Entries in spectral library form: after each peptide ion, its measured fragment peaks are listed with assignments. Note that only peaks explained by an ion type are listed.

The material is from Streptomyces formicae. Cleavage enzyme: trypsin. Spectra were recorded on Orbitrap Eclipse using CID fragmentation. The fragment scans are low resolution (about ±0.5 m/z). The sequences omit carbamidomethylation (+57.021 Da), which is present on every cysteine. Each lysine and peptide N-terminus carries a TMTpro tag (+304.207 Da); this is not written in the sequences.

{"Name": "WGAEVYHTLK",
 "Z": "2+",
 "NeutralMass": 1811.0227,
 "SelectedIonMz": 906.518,
 "msms": [[451.33,100.0,"y1"],[452.33,19.4,"y1 isotope"],[463.21,17.1,"a1"],[491.31,39.0,"b1"],[492.20,15.2,"b1 isotope"],[548.31,26.0,"b2"],[549.45,7.9,"b2 isotope"],[564.42,66.4,"y2"],[565.42,31.6,"y2 isotope"],[591.25,8.8,"a3"],[619.35,18.4,"b3"],[647.50,10.4,"y3-H2O"],[665.43,99.7,"y3"],[748.44,63.2,"b4"],[785.52,9.2,"y4-NH3"],[802.58,93.9,"y4"],[803.46,62.2,"y4 isotope"],[830.42,8.3,"b5-NH3"],[847.49,79.9,"b5"],[948.59,12.3,"y5-NH3"],[965.60,47.2,"y5"],[1010.54,80.7,"b6"],[1064.59,34.0,"y6"],[1119.64,10.2,"a7"],[1147.66,51.0,"b7"],[1193.70,20.6,"y7"],[1248.62,28.9,"b8"],[1304.82,12.1,"y9-NH3"],[1321.81,41.0,"y9"],[1343.67,15.7,"b9-H2O"],[1361.71,21.7,"b9"]]}
Est. probability: 0.99